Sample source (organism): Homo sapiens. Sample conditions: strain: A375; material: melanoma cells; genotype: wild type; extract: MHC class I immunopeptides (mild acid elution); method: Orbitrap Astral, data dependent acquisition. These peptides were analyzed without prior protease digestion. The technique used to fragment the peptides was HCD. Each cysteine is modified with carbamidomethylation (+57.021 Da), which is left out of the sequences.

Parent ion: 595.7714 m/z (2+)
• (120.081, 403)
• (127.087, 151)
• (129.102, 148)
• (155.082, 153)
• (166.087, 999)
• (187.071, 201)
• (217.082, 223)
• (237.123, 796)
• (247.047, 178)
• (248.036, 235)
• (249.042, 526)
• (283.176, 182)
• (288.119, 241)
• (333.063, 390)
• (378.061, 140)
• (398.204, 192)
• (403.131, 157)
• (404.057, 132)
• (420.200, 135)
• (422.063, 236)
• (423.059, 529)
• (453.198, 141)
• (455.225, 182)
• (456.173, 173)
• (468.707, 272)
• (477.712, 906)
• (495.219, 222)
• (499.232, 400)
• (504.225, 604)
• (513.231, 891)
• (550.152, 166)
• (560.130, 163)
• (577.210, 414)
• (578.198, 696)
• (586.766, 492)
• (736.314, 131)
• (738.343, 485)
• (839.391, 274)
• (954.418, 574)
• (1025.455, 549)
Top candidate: GPKDGPGETDAF (confidence 0.99)
Protein match: Glutaminase kidney isoform, mitochondrial (GLS, O94925)
Protein positions: 104-115
Taxon: Homo sapiens
Annotated peaks:
mz,ion
166.087,y1
237.123,y2
453.198,y4
736.314,y7
155.082,b2
283.176,b3
398.204,b4
455.225,b5
738.343,b8
839.391,b9
420.200,b9²⁺
954.418,b10
477.712,b10²⁺
1025.455,b11
513.231,b11²⁺
468.707,b10-H2O²⁺
504.225,b11-H2O²⁺
127.087,a2
586.766,precursor-H2O²⁺
187.071,int(GE)
217.082,int(TD)
288.119,int(GET)
120.081,F immonium